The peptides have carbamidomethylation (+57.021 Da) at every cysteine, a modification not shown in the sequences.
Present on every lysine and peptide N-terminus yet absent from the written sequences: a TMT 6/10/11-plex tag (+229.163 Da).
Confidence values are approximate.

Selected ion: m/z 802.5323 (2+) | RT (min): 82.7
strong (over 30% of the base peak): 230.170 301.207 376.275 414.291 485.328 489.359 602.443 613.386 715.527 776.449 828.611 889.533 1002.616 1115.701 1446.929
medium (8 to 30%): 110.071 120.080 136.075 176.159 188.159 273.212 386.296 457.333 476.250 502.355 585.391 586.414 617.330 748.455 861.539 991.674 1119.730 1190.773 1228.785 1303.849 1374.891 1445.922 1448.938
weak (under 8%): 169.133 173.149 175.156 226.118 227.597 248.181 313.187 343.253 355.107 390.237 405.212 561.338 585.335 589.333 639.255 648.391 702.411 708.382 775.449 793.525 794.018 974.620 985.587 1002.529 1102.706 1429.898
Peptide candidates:
- ALAQYLLLLK [firm]
Mods: only the fixed ones | Calculated mass: 1603.0478 Da | Error: +1.4 ppm | Cleavages seen: 9 of 9 | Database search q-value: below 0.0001 | Measured neutral mass: 1603.050 Da | Order taken from the database: none
Annotated peaks:
376.275,y1 +K
489.359,y2 +L
602.443,y3 +L
715.527,y4 +L
828.611,y5 +L
991.674,y6 +Y
1119.730,y7 +Q
1190.773,y8 +A
1303.849,y9 +L
301.207,b1 +A
414.291,b2 +L
485.328,b3 +A
613.386,b4 +Q
776.449,b5 +Y
889.533,b6 +L
1002.616,b7 +L
1115.701,b8 +L
1228.785,b9 +L
1102.706,y7-17
985.587,b7-17
273.212,a1
386.296,a2
457.333,a3
585.391,a4
748.455,a5
861.539,a6
974.620,a7
793.525,precursor-18^2
794.018,precursor-17^2
313.187,internal LAQ
390.237,internal YLL
405.212,internal QYL
476.250,internal LAQY
136.075,imm. Y
230.170,whole tag

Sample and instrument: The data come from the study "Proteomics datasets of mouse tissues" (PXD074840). Material from Mus musculus was analysed. Cleaved with trypsin. Run on Orbitrap Exploris 240, fragmented with HCD.